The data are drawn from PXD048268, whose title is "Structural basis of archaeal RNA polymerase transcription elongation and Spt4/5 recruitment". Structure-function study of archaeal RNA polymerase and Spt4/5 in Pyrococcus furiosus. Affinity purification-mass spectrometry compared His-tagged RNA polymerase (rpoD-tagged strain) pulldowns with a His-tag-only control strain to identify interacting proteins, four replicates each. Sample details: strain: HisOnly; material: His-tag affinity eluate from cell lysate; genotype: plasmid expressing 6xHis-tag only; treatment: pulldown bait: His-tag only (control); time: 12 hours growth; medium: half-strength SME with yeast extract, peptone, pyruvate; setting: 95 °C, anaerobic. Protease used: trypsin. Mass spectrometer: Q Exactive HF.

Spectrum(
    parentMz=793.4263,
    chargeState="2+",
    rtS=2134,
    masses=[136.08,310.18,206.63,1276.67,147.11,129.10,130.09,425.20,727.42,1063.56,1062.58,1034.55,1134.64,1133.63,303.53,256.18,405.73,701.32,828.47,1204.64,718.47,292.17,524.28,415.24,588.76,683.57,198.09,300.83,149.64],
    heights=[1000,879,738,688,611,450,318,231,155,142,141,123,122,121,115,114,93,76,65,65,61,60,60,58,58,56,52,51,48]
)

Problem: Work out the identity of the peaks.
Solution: imm(Y) (136.08), y_2 (310.18), b_11 (1276.67), y_1 (147.11), y_1-H2O (129.10), y_1-NH3 (130.09), y_3 (425.20), b_6 (727.42), b_9 (1062.58), b_2 (256.18), b_7-H2O^2 (405.73), b_7 (828.47), y_2-H2O (292.17)

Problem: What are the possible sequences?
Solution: RVPLFNTYAVDYK
Certainty: high, 99%

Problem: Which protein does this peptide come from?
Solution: S-layer protein (PFDSM3638_07005, A0A5C0XQN4), residues 426 to 438.